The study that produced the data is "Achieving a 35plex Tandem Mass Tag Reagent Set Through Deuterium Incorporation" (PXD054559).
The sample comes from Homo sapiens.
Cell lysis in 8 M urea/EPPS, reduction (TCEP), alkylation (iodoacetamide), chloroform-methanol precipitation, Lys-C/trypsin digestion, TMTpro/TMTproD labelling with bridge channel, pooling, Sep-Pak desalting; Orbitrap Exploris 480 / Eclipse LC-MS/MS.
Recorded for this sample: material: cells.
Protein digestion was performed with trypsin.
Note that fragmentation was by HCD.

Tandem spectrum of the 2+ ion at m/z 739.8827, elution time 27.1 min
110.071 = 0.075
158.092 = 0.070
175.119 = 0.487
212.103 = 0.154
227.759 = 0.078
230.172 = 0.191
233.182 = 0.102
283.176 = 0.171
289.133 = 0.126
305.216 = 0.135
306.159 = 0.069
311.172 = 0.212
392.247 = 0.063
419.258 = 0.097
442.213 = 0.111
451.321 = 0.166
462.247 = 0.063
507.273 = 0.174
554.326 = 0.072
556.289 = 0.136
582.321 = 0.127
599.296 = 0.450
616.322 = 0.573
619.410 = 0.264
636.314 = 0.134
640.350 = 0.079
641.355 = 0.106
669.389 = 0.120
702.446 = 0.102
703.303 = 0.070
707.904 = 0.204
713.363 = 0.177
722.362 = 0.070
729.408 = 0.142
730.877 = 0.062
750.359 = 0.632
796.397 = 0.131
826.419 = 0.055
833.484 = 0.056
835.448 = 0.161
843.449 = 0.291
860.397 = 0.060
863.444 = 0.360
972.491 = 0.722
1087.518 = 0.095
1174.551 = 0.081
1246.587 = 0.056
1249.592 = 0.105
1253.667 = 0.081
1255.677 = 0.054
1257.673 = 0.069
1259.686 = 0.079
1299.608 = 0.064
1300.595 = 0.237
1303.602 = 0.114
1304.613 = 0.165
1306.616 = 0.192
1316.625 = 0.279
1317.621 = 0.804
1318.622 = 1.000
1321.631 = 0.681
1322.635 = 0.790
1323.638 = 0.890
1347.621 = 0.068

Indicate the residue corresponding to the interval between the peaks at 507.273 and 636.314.
Spacing 129.041 -> glutamate (E), residue mass 129.043.

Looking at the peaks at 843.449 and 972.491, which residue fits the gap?
Between the peaks lies a gap of 129.042, matching glutamate (E), for which the residue mass is 129.043.

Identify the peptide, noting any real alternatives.
[TMTpro]-SDENIPGGVMR - near certain, 99%

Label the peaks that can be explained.
- y9, 972.49
- b4, 750.36
- y6, 616.32
- y1, 175.12
- y6-NH3, 599.30
- b5, 863.44
- y8, 843.45
- int PGGV, 311.17
- b2, 507.27
- a5, 835.45
- int PGG, 212.10
- y7, 729.41
- whole tag, 305.22
- b3, 636.31
- y2-NH3, 289.13
- int PGGVM, 442.21
- y10, 1087.52
- y1-NH3, 158.09
- a4, 722.36
- y2, 306.16
- b1, 392.25
- y4, 462.25
- p-H2O^2+, 730.88
- y8-NH3, 826.42

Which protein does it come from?
Carboxypeptidase D (CPD, O75976), residues 1144 to 1154.